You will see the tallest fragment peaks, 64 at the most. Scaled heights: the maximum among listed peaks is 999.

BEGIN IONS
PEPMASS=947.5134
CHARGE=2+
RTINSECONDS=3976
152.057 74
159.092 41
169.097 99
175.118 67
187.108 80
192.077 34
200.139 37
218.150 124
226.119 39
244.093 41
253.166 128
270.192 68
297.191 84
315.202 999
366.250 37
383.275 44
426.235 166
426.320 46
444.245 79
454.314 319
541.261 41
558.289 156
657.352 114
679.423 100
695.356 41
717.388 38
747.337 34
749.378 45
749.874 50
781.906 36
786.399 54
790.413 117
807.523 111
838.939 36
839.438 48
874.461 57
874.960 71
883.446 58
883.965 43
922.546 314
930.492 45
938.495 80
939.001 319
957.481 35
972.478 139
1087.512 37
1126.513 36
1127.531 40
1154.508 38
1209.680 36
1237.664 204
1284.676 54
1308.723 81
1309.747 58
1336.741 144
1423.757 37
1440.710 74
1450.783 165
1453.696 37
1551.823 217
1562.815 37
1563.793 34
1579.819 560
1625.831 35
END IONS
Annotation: 218.150 = y_2 +AK; 315.202 = y_3 +P; 444.245 = y_4 +E; 558.289 = y_5 +N; 657.352 = y_6 +V; 786.399 = y_7 +E; 972.478 = y_8 +W; 1087.512 = y_9 +D; 1440.710 = y_12 +PQK; 270.192 = b_2 +IR; 383.275 = b_3 +L; 454.314 = b_4 +A; 679.423 = b_6 +PQ; 807.523 = b_7 +K; 922.546 = b_8 +D; 1237.664 = b_10 +WE; 1336.741 = b_11 +V; 1450.783 = b_12 +N; 1579.819 = b_13 +E; 790.413 = b_13^2; 838.939 = b_14^2 +P; 874.461 = b_15^2 +A; 200.139 = y_2-H2O; 297.191 = y_3-H2O; 426.235 = y_4-H2O; 541.261 = y_5-NH3; 253.166 = b_2-NH3; 366.250 = b_3-NH3; 781.906 = b_13-NH3^2; 426.320 = a_4; 1209.680 = a_10; 1551.823 = a_13; 939.001 = precursor-NH3^2; 169.097 = internal AP; 226.119 = internal PQ; 244.093 = internal NE; 159.092 = imm(W); 839.438 = b_14^2 isotope; 874.960 = b_15^2 isotope
Candidate sequences: {"IRLAPQKDWEVNEPAK": "99%"}
Modifications: none; Theoretical neutral mass: 1893.0108 Da; Precursor mass error: +0.7 ppm; Intensity explained: 82%; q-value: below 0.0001; Protein: Catalase-peroxidase (katG, Q5LLG6); Location: 493-508; Observed mass: 1893.012 Da; Order not fixed by the main ion series: I1-R2, P5-Q6

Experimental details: Species listed for the study: Alteromonas macleodii and Ruegeria pomeroyi DSS-3. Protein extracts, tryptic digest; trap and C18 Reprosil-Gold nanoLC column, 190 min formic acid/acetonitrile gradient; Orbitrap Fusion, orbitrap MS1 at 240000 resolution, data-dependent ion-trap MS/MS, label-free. Sample conditions: strain: DSS-3; material: cells; medium: glucose + acetate. The protease used was trypsin. The measurements were made on Orbitrap Fusion.